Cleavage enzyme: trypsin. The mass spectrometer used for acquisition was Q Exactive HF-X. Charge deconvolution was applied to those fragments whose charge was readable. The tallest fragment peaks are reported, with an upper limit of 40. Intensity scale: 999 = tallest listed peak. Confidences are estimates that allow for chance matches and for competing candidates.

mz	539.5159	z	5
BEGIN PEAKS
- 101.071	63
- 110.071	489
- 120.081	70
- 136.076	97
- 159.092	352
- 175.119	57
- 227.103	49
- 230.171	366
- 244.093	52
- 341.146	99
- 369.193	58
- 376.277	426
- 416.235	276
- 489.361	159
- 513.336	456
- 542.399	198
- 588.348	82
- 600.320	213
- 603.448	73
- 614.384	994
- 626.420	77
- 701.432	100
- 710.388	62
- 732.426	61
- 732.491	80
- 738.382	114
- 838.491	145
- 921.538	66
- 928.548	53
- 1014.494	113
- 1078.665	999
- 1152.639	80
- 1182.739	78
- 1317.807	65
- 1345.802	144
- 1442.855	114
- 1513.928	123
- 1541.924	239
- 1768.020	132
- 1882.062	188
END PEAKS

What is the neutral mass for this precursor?
Result 2692.543 Da; calc: (m/z − 1.00728) × 5.

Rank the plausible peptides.
[TMT6plex]-RLDPNK[TMT6plex]YPVPENWLHK[TMT6plex] - very strong

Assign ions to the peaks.
376.277 -> y_1 +K[TMT6plex]; 513.336 -> y_2 +H; 626.420 -> y_3 +L; 1152.639 -> y_7; 614.384 -> b_3 +[TMT6plex]-RLD; 1182.739 -> b_6 +PNK[TMT6plex]; 1345.802 -> b_7 +Y; 1442.855 -> b_8 +P; 1541.924 -> b_9 +V; 1768.020 -> b_11 +PE; 1882.062 -> b_12 +N; 1317.807 -> a_7; 1513.928 -> a_9; 227.103 -> PE internal; 244.093 -> EN internal; 341.146 -> PEN internal; 732.426 -> PNK[TMT6plex]Y internal; 928.548 -> PNK[TMT6plex]YPV internal; 110.071 -> H immonium; 136.076 -> Y immonium; 159.092 -> W immonium; 230.171 -> cleaved tag

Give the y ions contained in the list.
y1, y2, y3 and y7.

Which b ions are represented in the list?
b3, b6, b7, b8, b9, b11 and b12.